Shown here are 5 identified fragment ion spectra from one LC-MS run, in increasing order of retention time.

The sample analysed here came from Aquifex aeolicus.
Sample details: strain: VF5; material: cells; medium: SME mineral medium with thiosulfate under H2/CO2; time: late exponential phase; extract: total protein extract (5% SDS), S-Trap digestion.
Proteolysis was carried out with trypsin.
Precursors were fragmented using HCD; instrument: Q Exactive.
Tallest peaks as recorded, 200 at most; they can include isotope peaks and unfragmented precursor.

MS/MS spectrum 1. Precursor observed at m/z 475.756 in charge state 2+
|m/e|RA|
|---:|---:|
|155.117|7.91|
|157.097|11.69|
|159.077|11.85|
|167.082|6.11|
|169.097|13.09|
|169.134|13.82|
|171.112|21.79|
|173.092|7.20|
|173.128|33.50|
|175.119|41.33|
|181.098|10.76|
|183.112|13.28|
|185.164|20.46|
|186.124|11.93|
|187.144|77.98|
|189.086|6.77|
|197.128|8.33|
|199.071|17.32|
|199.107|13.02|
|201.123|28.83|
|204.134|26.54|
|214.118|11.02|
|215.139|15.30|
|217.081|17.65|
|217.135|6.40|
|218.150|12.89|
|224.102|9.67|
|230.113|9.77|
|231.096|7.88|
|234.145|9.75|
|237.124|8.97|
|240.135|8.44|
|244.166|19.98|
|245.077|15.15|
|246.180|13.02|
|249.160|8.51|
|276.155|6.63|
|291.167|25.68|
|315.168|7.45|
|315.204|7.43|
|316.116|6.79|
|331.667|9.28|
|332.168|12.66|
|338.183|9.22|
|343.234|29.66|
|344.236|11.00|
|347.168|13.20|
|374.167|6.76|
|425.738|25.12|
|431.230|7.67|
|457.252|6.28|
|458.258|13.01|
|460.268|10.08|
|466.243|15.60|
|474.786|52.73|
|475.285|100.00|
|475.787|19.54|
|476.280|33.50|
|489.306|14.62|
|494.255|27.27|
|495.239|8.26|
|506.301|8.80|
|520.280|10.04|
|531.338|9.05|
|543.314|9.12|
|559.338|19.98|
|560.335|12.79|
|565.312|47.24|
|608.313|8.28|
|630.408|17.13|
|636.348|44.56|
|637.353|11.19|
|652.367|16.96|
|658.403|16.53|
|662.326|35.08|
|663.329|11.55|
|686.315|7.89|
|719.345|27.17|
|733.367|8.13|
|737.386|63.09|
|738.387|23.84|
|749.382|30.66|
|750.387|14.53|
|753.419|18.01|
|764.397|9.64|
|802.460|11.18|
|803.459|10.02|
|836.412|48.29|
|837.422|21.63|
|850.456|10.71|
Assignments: 175.119 is y(1), 338.183 is y(2), 466.243 is y(3), 565.312 is y(4), 636.348 is y(5), 737.386 is y(6), 214.118 is b(3), 315.168 is b(4), 186.124 is a(3), 637.353 is y(5)+i, 738.387 is y(6)+i
Best hit: GGVTAVQYR, confident, 99%

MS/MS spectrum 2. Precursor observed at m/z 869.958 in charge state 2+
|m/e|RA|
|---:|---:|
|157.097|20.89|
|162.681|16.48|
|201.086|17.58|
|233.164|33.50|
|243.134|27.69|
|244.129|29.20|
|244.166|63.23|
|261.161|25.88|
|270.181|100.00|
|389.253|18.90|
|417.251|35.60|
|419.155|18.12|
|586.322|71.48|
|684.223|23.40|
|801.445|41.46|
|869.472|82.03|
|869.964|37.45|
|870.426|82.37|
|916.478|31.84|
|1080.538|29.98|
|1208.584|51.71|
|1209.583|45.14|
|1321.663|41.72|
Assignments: 244.166 is y(2), 586.322 is y(6), 801.445 is y(8), 916.478 is y(9), 1208.584 is y(11), 1321.663 is y(12), 157.097 is b(2), 270.181 is b(3), 417.251 is b(4), 389.253 is a(4), 233.164 is internal LF-28, 243.134 is internal IE, 261.161 is internal LF, 1209.583 is y(11)+i
Best hit: GVLFIEYDSKPGSTPK selected as M+1, confident, 99%

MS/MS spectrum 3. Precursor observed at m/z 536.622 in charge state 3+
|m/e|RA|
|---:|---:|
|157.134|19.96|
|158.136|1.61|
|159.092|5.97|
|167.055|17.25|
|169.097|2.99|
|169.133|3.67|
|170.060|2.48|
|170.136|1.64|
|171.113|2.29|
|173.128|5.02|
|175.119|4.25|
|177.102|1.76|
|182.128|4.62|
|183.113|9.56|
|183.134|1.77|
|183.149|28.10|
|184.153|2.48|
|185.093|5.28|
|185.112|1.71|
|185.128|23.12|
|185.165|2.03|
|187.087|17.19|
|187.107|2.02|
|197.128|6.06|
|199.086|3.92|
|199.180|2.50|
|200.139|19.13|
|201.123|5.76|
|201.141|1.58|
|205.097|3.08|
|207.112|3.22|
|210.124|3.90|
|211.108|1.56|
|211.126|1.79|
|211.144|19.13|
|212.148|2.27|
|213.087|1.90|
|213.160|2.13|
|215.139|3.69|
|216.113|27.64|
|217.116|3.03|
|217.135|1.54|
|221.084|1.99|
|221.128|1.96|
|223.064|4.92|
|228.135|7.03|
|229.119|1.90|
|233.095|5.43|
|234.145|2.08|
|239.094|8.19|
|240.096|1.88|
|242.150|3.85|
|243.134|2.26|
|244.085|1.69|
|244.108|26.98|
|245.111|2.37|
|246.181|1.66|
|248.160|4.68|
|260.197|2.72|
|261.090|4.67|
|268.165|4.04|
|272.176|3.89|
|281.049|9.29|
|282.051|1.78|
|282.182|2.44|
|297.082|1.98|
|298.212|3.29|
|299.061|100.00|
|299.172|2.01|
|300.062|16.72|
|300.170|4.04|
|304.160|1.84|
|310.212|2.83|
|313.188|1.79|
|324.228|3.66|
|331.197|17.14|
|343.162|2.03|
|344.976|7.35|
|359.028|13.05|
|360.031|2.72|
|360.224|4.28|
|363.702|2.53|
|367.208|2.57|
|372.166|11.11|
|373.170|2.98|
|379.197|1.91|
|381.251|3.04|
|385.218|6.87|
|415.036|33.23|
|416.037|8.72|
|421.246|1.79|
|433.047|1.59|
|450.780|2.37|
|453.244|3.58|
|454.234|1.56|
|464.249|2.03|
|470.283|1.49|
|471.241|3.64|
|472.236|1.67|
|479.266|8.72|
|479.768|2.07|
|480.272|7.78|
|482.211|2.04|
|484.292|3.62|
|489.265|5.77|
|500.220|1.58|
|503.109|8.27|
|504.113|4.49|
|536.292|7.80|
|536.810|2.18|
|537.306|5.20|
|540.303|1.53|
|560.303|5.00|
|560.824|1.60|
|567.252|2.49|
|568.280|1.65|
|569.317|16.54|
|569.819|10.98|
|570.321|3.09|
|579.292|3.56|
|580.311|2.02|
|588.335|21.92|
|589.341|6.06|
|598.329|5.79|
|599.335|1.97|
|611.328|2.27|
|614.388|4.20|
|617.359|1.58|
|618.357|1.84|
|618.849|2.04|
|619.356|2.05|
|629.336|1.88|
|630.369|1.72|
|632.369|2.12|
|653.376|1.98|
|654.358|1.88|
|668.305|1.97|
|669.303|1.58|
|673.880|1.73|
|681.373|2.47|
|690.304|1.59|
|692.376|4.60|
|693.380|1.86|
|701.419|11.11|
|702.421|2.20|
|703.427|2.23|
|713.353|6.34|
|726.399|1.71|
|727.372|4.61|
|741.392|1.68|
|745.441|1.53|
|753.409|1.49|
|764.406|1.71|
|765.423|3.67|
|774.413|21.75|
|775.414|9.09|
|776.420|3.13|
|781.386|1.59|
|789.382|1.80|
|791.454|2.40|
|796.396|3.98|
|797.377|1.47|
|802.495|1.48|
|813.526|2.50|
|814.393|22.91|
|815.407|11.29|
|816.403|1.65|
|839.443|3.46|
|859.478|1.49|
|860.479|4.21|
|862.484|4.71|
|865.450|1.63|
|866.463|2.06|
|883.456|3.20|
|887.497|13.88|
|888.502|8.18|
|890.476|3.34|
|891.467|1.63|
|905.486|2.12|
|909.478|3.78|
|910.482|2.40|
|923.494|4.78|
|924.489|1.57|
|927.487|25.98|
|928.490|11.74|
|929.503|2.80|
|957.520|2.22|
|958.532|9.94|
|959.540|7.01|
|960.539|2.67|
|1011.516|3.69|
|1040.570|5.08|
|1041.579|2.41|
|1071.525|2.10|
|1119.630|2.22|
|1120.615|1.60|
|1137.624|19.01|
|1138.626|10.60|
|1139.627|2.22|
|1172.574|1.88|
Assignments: 248.160 is y(2), 385.218 is y(3), 484.292 is y(4), 598.329 is y(5), 713.353 is y(6), 814.393 is y(7), 927.487 is y(8), 464.249 is y(8)^2, 1040.570 is y(9), 1137.624 is y(10), 569.317 is y(10)^2, 618.849 is y(11)^2, 244.108 is b(2), 372.166 is b(3), 568.280 is b(5), 681.373 is b(6), 367.208 is y(3)-18, 580.311 is y(5)-18, 796.396 is y(7)-18, 797.377 is y(7)-17, 909.478 is y(8)-18, 673.880 is y(12)-18^2, 216.113 is a(2), 653.376 is a(6), 310.212 is internal VPI, 324.228 is internal PII, 540.303 is internal PIITD, 159.092 is immonium W, 217.116 is a(2)+i, 245.111 is b(2)+i, 373.170 is b(3)+i, 569.819 is y(10)^2+i, 570.321 is y(10)^2+2i, 599.335 is y(5)+i, 619.356 is y(11)^2+i, 910.482 is y(8)-18+i, 928.490 is y(8)+i, 1041.579 is y(9)+i, 1138.626 is y(10)+i, 1139.627 is y(10)+2i
Best hit: GWQVPIITDNVHTK, confident, 99%

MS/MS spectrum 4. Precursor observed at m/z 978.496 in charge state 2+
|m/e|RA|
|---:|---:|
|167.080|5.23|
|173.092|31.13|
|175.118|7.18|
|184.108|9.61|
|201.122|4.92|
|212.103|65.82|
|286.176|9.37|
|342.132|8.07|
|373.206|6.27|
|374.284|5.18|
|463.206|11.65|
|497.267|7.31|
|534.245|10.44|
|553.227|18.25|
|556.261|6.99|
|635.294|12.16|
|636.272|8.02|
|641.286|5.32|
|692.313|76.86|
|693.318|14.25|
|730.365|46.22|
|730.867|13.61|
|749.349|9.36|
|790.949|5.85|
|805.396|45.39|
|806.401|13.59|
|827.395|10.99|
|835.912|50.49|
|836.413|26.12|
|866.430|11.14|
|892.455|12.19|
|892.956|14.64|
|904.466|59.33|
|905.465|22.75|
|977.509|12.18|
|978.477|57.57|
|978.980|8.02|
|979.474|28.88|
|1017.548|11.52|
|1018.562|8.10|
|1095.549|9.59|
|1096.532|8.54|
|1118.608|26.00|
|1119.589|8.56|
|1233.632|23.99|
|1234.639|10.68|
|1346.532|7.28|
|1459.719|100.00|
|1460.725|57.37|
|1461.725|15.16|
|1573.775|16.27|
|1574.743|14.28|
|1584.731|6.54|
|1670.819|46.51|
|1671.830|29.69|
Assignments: 175.118 is y(1), 463.206 is y(4), 534.245 is y(5), 635.294 is y(6), 692.313 is y(7), 805.396 is y(8), 904.466 is y(9), 1017.548 is y(10), 1118.608 is y(11), 1233.632 is y(12), 1459.719 is y(14), 730.365 is y(14)^2, 1573.775 is y(15), 1670.819 is y(16), 835.912 is y(16)^2, 892.455 is y(17)^2, 173.092 is b(2), 286.176 is b(3), 497.267 is b(5), 827.395 is y(16)-17^2, 184.108 is internal PN-28, 212.103 is internal PN, 342.132 is internal PED, 553.227 is internal PNPED, 556.261 is internal PEDTI, 693.318 is y(7)+i, 730.867 is y(14)^2+i, 806.401 is y(8)+i, 836.413 is y(16)^2+i, 892.956 is y(17)^2+i, 905.465 is y(9)+i, 1234.639 is y(12)+i, 1460.725 is y(14)+i, 1461.725 is y(14)+2i, 1671.830 is y(16)+i
Best hit: TALPNPEDTIVIGTAGC[+57.0215]AR, confident, 99%

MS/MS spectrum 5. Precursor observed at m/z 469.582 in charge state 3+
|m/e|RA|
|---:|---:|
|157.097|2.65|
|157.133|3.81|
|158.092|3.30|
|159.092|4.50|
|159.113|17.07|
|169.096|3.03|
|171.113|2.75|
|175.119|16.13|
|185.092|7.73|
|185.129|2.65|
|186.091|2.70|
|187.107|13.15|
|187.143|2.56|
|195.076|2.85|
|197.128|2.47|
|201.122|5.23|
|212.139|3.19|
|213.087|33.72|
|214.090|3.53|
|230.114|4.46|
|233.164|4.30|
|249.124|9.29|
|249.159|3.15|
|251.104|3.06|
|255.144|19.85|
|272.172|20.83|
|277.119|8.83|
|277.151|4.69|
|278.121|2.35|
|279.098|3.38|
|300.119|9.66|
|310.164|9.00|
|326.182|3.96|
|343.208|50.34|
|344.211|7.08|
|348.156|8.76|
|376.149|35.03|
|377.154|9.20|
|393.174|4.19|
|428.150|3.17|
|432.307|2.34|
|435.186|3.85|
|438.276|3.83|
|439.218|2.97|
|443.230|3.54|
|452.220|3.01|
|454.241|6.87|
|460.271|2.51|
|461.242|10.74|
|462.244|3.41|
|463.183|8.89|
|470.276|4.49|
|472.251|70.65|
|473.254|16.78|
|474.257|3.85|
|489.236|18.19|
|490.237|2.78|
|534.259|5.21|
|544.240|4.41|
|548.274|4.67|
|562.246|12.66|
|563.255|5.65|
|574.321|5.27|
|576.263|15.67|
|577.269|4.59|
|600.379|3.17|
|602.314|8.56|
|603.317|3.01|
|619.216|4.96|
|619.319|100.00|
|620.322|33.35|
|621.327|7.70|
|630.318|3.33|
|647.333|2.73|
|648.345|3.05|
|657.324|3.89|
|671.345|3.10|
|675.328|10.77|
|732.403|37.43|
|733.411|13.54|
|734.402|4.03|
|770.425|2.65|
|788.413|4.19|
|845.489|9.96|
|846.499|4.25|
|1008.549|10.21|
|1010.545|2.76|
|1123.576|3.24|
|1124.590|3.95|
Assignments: 175.119 is y(1), 272.172 is y(2), 343.208 is y(3), 472.251 is y(4), 619.319 is y(5), 310.164 is y(5)^2, 732.403 is y(6), 845.489 is y(7), 1008.549 is y(8), 1123.576 is y(9), 187.107 is b(2), 562.246 is b(5), 675.328 is b(6), 788.413 is b(7), 158.092 is y(1)-17, 255.144 is y(2)-17, 326.182 is y(3)-17, 454.241 is y(4)-18, 169.096 is b(2)-18, 544.240 is b(5)-18, 657.324 is b(6)-18, 159.113 is a(2), 534.259 is a(5), 157.097 is internal SP-28, 185.092 is internal SP, 213.087 is internal PD, 249.124 is internal FE-28, 251.104 is internal DY-28, 277.119 is internal FE, 279.098 is internal DY, 300.119 is internal SPD, 348.156 is internal FEA, 376.149 is internal PDY, 461.242 is internal LFEA, 463.183 is internal SPDY, 489.236 is internal PDYL, 602.314 is internal PDYLL, 214.090 is internal PD+i, 278.121 is internal FE+i, 344.211 is y(3)+i, 377.154 is internal PDY+i, 462.244 is internal LFEA+i, 473.254 is y(4)+i, 474.257 is y(4)+2i, 490.237 is internal PDYL+i, 603.317 is internal PDYLL+i, 620.322 is y(5)+i, 621.327 is y(5)+2i, 733.411 is y(6)+i, 846.499 is y(7)+i
Best hit: VSPDYLLFEAPR, confident, 99%